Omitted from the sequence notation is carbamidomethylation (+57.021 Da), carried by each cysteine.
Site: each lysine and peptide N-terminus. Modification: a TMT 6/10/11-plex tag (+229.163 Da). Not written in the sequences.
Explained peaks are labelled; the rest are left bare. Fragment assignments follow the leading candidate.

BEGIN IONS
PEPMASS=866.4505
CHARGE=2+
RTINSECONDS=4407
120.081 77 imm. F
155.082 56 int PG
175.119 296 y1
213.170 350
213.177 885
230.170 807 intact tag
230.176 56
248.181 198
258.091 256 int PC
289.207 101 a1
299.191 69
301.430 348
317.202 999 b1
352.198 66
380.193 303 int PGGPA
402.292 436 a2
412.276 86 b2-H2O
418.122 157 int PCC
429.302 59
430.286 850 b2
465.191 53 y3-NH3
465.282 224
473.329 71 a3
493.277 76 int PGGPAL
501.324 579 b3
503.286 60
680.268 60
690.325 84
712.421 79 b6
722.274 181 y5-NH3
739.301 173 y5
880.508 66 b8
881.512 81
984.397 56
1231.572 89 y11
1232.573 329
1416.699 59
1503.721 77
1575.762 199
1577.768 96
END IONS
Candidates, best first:
- SLAPGGPALPCCFR | 99%
Calculated mass: 1730.8799 Da | Intensity explained: 63% | Protein match: Protein phosphatase Slingshot homolog 1 (Ssh1, Q76I79) | Observed mass: 1730.886 Da | Order taken from the database: P4-G6, P7-A8, P10-F13

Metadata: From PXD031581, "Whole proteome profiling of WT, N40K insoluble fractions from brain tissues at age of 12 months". Sample: Mus musculus. Sample details: run type: fraction series; material: hippocampus; time: 12 months of age; extract: RIPA-insoluble fraction (8 M urea, 2% SDS); tmt mix: wild type and N40K transgenic; fraction: 15. Peptides were produced with trypsin as the protease. Acquired on Q Exactive HF with HCD.